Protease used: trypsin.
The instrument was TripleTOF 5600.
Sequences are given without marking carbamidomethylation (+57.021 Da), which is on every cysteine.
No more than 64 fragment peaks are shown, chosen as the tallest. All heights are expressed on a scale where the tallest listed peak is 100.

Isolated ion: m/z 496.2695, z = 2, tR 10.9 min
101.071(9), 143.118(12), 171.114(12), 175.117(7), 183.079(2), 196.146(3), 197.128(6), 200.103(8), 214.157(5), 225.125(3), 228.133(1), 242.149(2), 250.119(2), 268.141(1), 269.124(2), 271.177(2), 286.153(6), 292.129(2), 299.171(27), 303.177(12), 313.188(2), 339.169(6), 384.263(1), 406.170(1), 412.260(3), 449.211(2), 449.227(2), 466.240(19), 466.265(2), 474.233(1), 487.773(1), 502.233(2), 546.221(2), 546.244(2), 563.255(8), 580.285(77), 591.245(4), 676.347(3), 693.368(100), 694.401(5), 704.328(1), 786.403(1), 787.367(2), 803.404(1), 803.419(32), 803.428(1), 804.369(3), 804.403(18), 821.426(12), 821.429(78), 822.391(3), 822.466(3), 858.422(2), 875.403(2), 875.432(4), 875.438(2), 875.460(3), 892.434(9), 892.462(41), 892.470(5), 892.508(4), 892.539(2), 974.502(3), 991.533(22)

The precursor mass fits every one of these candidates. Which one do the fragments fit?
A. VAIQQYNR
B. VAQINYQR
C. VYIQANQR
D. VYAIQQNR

Answer: B
The matched b and y ions number 6 for A, 10 for B, 3 for C and 2 for D.

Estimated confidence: secure
Fragment matches:
693.368 → y5
580.285 → y4
892.462 → y7
299.171 → b3
991.533 → parent
466.240 → y3
804.403 → y6-NH3
303.177 → y2
821.426 → y6
171.114 → b2
143.118 → a2
101.071 → Imm-Q
563.255 → y4-NH3
200.103 → internal-AQ
175.117 → y1
286.153 → y2-NH3
412.260 → b4
676.347 → y5-NH3
242.149 → internal-QI
271.177 → a3
875.438 → y7-NH3
449.211 → y3-NH3
292.129 → internal-YQ
313.188 → internal-AQI
406.170 → internal-NYQ
384.263 → a4
228.133 → internal-IN